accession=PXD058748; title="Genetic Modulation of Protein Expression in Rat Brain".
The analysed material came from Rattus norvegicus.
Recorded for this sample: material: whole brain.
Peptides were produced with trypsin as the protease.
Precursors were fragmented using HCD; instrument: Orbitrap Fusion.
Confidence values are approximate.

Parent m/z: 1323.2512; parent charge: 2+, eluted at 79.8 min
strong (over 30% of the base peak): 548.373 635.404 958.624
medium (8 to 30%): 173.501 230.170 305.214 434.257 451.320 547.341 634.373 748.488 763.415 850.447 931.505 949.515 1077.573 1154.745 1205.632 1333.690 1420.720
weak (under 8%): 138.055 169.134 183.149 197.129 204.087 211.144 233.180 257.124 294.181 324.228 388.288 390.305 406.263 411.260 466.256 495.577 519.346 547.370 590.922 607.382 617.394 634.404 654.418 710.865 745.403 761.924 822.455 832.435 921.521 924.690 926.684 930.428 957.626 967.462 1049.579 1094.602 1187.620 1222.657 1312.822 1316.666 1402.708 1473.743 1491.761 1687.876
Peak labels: 451.32 -> y1 +K(+304.21) | 548.37 -> y2 +P | 635.40 -> y3 +S | 748.49 -> y4 +I | 958.62 -> y6 +PL | 1154.75 -> y8 +PV | 1312.82 -> y10 +SA | 434.26 -> b1 +(+304.21)-E | 547.34 -> b2 +L | 634.37 -> b3 +S | 763.42 -> b4 +E | 850.45 -> b5 +S | 949.52 -> b6 +V | 1077.57 -> b7 +Q | 1205.63 -> b8 +Q | 1333.69 -> b9 +Q | 1420.72 -> b10 +S | 1491.76 -> b11 +A | 1687.88 -> b13 +PV | 617.39 -> y3-H2O | 745.40 -> b4-H2O | 832.44 -> b5-H2O | 931.51 -> b6-H2O | 1187.62 -> b8-H2O | 1316.67 -> b9-NH3 | 1402.71 -> b10-H2O | 1473.74 -> b11-H2O | 406.26 -> a1 | 519.35 -> a2 | 822.46 -> a5 | 921.52 -> a6 | 1049.58 -> a7 | 169.13 -> int. PV-CO | 183.15 -> int. PL-CO | 197.13 -> int. PV | 211.14 -> int. PL | 257.12 -> int. QQ | 294.18 -> int. PVP | 324.23 -> int. PLI | 411.26 -> int. PLIS | 607.38 -> int. PVPLIS | 305.21 -> cleaved tag
Call: (+304.21)-ELSESVQQQSAPVPLISPK(+304.21)
Confidence: 99%
Modifications: a TMTpro tag on the N-terminus and a TMTpro tag on K19 | Chemical formula: C105[13C]14H199N25[15N]4O37 | Theoretical neutral mass: 2644.4933 Da | Precursor error: -2.1 ppm | Bonds covered: 16 of 18 | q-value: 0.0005 | Protein: Zinc finger, MYND-type containing 8 (Zmynd8, A0A8I5XZV4) | Taxon: Rattus norvegicus | Measured neutral mass: 2644.488 Da | Residues the ladder does not order: P12-V13, P14-L15